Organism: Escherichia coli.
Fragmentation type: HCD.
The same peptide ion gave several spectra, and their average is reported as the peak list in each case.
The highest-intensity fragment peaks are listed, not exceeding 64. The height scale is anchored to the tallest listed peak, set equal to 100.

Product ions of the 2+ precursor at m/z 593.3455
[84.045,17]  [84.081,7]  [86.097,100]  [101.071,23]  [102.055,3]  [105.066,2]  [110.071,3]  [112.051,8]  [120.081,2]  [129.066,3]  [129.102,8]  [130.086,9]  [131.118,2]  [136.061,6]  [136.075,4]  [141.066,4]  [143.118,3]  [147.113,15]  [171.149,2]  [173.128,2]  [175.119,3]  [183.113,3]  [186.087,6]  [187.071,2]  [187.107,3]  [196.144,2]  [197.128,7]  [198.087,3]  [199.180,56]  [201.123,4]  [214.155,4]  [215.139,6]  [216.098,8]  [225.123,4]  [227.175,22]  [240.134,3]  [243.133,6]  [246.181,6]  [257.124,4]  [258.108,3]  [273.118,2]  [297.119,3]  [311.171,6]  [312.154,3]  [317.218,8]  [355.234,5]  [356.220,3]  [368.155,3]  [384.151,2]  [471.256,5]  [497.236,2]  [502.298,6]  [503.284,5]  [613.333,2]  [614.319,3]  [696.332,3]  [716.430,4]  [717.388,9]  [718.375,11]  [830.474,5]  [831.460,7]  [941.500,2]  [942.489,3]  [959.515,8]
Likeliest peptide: LLQLSQGQ(+0.98)AVK [more likely than not, 65%]; alternatively LLQLSQ(+0.98)GQAVK [less likely, 25%]; alternatively LLQ(+0.98)LSQGQAVK [less likely, 10%]
Too few site-determining ions to place the modification firmly.
Peak assignments (top candidate): 86.10: imm. L/I, 199.18: a_2, 101.07: imm. Q, 227.18: b_2, 84.05: imm. Q-NH3, 147.11: y_1, 718.38: y_7, 130.09: y_1-NH3, 129.10: y_1-H2O, 216.10: internal SQ, 317.22: y_3, 959.52: y_9, 84.08: imm. K-NH3, 831.46: y_8, 246.18: y_2, 186.09: internal QG, 503.28: y_5, 471.26: y_9-H2O(2+), 355.23: b_3, 201.12: internal LS, 942.49: y_9-NH3, 198.09: internal SQ-H2O, 183.11: internal LS-H2O, 258.11: internal GQ(+0.98)A, 614.32: y_6-NH3, 187.07: internal GQ(+0.98), 273.12: internal SQG, 173.13: internal LS-CO, 941.50: y_9-H2O